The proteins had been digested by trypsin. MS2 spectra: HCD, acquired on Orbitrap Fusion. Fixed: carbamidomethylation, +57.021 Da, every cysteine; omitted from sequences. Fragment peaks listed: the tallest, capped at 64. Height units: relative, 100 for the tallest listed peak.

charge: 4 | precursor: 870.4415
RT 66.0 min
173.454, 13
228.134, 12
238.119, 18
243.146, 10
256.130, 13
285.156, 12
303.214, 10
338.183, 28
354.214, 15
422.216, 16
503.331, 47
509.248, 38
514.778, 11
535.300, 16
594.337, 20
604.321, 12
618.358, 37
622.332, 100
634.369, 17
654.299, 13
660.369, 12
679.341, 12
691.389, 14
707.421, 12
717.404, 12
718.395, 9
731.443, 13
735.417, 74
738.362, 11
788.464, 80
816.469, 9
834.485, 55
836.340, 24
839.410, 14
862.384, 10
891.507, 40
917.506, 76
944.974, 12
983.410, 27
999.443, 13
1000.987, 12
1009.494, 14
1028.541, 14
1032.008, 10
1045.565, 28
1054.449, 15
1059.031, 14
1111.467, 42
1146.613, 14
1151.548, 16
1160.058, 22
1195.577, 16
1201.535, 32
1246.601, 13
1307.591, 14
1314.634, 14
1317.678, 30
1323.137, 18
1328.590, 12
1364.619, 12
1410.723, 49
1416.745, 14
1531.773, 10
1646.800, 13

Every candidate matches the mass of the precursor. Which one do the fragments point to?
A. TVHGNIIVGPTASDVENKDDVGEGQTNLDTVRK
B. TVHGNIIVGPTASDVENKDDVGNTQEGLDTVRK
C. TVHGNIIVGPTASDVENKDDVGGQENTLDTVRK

Which one? B, TVHGNIIVGPTASDVENKDDVGNTQEGLDTVRK. Counting the matched b and y ions gives 21 for A, 25 for B and 21 for C.

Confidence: firm, 99%
Fragment matches:
mz,ion
228.134,internal-NI
238.119,internal-GPT-H2O
243.146,internal-NK
256.130,internal-GPT
285.156,internal-GNI
303.214,y2
338.183,b3
422.216,internal-HGNI
503.331,y4
509.248,b5
514.778,y9-NH3^2
594.337,a6
604.321,b6-H2O
618.358,y5
622.332,b6
707.421,a7
717.404,b7-H2O
718.395,b7-NH3
731.443,y6
735.417,b7
788.464,y7
816.469,b8-H2O
834.485,b8
891.507,b9
917.506,y8
944.974,y17^2
1000.987,y18-NH3^2
1009.494,y18^2
1028.541,y9-NH3
1032.008,b20^2
1045.565,y9
1059.031,y19^2
1146.613,y10
1151.548,y21-NH3^2
1160.058,y21^2
1195.577,y22^2
1314.634,y25-NH3^2
1317.678,y12
1323.137,y25^2
1416.745,y13
1531.773,y14
1646.800,y15